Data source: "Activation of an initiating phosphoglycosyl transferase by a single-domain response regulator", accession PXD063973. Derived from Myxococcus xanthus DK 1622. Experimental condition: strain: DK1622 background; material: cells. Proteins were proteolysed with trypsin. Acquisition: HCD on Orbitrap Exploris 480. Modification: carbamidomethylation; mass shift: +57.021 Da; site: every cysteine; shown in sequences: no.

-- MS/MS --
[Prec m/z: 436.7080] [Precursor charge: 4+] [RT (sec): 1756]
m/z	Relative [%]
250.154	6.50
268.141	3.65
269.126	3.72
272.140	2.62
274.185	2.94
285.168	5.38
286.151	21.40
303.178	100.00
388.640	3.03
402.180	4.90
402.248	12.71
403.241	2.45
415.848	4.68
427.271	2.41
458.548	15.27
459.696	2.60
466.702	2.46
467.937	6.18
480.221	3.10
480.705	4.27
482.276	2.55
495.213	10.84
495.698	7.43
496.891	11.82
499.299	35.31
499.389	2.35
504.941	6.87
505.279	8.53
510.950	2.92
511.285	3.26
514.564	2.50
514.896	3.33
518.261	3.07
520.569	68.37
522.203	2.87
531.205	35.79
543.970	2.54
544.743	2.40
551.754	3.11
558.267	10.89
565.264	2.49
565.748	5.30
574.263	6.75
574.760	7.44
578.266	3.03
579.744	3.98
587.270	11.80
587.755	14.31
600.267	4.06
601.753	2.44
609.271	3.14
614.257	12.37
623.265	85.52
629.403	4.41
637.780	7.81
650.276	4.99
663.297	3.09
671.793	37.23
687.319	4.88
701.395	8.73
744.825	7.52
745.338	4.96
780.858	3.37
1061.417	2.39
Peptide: ALADVWEHLGDPVQR plus a calcium ion in place of two protons (+37.947 Da), site not determined
ID confidence: 0.90
Protein's organism: Myxococcus xanthus
Neutral mass: 1742.803 Da
Assigned peaks: 303.178 -> y2; 623.265 -> b11^2; 520.569 -> y13^3; 671.793 -> b12^2; 499.299 -> y4; 286.151 -> y2-17; 458.548 -> y11^3; 402.248 -> y3; 614.257 -> b11-18^2; 496.891 -> y12^3; 558.267 -> y14^3; 637.780 -> y10^2; 744.825 -> y12^2; 250.154 -> y4^2; 285.168 -> y2-18; 687.319 -> y11^2; 480.221 -> y8^2; 518.261 -> b9^2; 482.276 -> y4-17; 544.743 -> y9^2